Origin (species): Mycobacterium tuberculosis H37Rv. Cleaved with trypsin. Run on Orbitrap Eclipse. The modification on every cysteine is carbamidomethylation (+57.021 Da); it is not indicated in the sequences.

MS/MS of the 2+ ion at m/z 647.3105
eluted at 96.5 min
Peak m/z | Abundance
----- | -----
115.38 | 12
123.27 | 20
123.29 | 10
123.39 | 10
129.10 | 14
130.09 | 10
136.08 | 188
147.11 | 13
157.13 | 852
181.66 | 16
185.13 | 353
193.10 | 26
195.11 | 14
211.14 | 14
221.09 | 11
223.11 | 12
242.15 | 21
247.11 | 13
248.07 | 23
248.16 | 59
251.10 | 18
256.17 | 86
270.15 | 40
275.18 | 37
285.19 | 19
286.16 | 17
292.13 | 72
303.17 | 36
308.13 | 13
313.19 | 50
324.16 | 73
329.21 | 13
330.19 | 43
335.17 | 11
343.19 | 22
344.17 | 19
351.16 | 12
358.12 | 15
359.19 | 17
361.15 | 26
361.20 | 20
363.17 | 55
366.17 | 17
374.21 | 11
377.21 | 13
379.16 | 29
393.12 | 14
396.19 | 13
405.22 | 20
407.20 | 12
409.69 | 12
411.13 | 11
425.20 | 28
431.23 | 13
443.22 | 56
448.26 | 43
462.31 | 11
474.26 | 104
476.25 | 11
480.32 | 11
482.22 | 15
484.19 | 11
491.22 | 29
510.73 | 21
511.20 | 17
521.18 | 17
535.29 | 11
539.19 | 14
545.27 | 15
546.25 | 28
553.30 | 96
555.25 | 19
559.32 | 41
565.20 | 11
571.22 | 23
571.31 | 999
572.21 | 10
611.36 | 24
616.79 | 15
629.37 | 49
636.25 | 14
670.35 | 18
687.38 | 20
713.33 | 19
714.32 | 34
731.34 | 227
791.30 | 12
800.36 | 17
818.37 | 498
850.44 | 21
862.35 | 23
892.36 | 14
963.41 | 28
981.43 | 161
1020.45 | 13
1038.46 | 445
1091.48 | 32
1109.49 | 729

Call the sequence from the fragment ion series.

Precursor neutral mass is 1292.606 Da (m/z 647.3105, charge state 2+).

y series | from C-terminus | start H2O + H+ (19.018):
y1 147.11: +128.09 = K
y2 248.16: +101.05 = T
y3 377.21: +129.05 = E
y4 474.26: +97.05 = P
y5 571.31: +97.05 = P
y6 731.34: +160.03 = C(+57.02)
y7 818.37: +87.03 = S
y8 981.43: +163.06 = Y
y9 1038.46: +57.03 = G
y10 1109.49: +71.03 = A
The whole peptide (MH+) lies 184.12 above the last y ion, matching a gap, perhaps A + L/I

b ions read from the N-terminal end; the starting point is a proton (1.007):
b2 185.13: +184.12 = a gap, perhaps A + L/I
b3 256.17: +71.04 = A
b4 313.19: +57.02 = G
b5 476.25: +163.06 = Y

Partial sequence: [184.12 Da]AGYSCPPETK.

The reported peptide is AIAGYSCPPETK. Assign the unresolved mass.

Gap 184.12 -> AI (184.121)
Its calculated mass is 1292.607 Da, and the precursor gives 1292.606.

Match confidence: almost certain
Peak assignments:
* 571.31 = y5
* 157.13 = a2
* 1109.49 = y10
* 818.37 = y7
* 1038.46 = y9
* 185.13 = b2
* 731.34 = y6
* 136.08 = Imm-Y
* 981.43 = y8
* 474.26 = y4
* 553.30 = y5-H2O
* 256.17 = b3
* 324.16 = internal PPE
* 292.13 = internal AGY
* 248.16 = y2
* 313.19 = b4
* 448.26 = a5
* 714.32 = y6-NH3
* 1091.48 = y10-H2O
* 491.22 = y8++
* 379.16 = internal AGYS
* 425.20 = internal PPET
* 546.25 = y10-H2O++
* 193.10 = internal GY-CO
* 248.07 = internal SC
* 510.73 = y9-H2O++
* 242.15 = internal IAG
* 713.33 = y6-H2O
* 285.19 = a4
* 555.25 = y10++
* 251.10 = internal YS
* 359.19 = y3-H2O
* 366.17 = y6++
* 800.36 = y7-H2O
* 545.27 = b6-H2O
* 482.22 = y8-H2O++
* 195.11 = internal PP
* 129.10 = y1-H2O
* 393.12 = internal YSC-H2O
* 377.21 = y3
* 308.13 = internal GYS
* 147.11 = y1
* 1020.45 = y9-H2O
* 409.69 = y7++
* 223.11 = internal YS-CO
* 484.19 = internal CPPE
* 476.25 = b5
* 221.09 = internal GY
* 411.13 = internal YSC
* 130.09 = y1-NH3